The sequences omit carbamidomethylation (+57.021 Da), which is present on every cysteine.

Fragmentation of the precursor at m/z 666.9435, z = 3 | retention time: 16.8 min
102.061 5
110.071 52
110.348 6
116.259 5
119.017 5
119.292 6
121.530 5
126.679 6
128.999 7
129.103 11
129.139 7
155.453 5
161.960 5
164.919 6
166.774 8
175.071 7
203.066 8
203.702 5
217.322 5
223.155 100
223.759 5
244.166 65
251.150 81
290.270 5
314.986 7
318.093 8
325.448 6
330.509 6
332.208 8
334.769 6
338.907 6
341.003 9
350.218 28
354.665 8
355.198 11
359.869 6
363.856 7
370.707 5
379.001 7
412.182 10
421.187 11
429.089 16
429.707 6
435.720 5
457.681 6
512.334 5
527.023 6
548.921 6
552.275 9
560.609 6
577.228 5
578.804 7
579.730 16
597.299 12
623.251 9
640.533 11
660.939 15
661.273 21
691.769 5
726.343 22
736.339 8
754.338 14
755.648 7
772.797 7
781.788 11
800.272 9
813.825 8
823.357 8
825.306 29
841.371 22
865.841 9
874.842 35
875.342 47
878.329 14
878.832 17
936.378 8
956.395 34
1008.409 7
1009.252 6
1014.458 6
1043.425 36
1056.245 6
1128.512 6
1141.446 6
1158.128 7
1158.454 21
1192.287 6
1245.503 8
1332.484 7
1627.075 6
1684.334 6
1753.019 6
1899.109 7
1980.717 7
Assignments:
mz,ion
110.071,imm(H)
129.103,y1-H2O
175.071,internal SS
203.066,internal SN(deam)
223.155,a2
244.166,y2
251.150,b2
318.093,internal SN(deam)D
332.208,b3-H2O
350.218,b3
354.665,y6-H2O++
355.198,y3-H2O
412.182,b8-H2O++
421.187,b8++
552.275,b5
579.730,b11++
597.299,y5
623.251,y11++
660.939,p-H2O+++
661.273,p-NH3+++
726.343,y6
754.338,b7
781.788,y14++
823.357,b8-H2O
825.306,y15++
841.371,b8
865.841,y16-H2O++
874.842,y16++
875.342,y16++ M+1
878.329,b16++
878.832,b16++ M+1
956.395,b9
1043.425,b10
1158.454,b11
1245.503,y11
Candidates, best first:
1) HIVSN(deam)DSSDSDDESHEPK: 99%
Modifications: deamidation on N5 | Matched intensity: 68% | Cleavages seen: 12 of 17 | Protein: Cytosolic phospholipase A2 (PLA2G4A, P47712) | Location: 428-445

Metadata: Organism: Homo sapiens. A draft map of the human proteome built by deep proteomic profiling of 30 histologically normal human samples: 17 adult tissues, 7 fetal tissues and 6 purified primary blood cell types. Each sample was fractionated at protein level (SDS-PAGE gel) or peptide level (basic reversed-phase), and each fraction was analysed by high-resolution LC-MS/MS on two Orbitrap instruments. Sample details: clinical group: histologically normal; time: adult; material: adrenal gland; extract: basic reversed-phase peptide fractionation; method: basic reversed-phase fractionation, LTQ Orbitrap Velos; fraction: 24. The sample was digested using trypsin. Precursor fragmentation: HCD.